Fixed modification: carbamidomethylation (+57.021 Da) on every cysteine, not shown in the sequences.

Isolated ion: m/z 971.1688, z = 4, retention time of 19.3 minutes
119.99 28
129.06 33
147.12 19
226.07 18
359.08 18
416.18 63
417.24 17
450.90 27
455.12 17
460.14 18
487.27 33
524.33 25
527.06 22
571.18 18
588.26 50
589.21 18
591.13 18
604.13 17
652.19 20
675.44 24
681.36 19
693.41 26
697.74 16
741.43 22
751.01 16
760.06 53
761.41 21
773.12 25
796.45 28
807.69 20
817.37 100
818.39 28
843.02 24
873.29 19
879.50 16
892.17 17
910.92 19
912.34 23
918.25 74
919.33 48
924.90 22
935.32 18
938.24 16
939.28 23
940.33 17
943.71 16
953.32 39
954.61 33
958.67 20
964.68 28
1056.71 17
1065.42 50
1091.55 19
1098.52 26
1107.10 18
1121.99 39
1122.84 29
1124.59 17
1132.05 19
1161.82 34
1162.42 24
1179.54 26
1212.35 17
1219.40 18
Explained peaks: 119.99 (imm. F) | 359.08 (y3) | 416.18 (y4) | 487.27 (y5) | 571.18 (b11++ or y6-NH3) | 588.26 (y6) | 589.21 (y6 13C) | 817.37 (y9) | 818.39 (y9 13C) | 918.25 (y10) | 919.33 (y10 13C) | 1065.42 (y11) | 1098.52 (b21-H2O++)
Assignment: LSESEGQHGSEENENNGENATSSSASALFTGGDTAGPSR (very likely)
PTMs: none
Monoisotopic mass: 3880.6492 Da
Intensity explained: 33%
Cleavages seen: 7 of 38
Protein: Host cell factor (Hcf, Q9V4C8)
Organism: Drosophila melanogaster

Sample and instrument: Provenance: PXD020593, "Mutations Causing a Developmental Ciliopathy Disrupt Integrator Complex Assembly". The study's record names Drosophila melanogaster and Homo sapiens. Sample details: strain: S2. Proteins were digested with trypsin. Spectrometer: Orbitrap Fusion. MS2 resolution: low (0.5 m/z tolerance).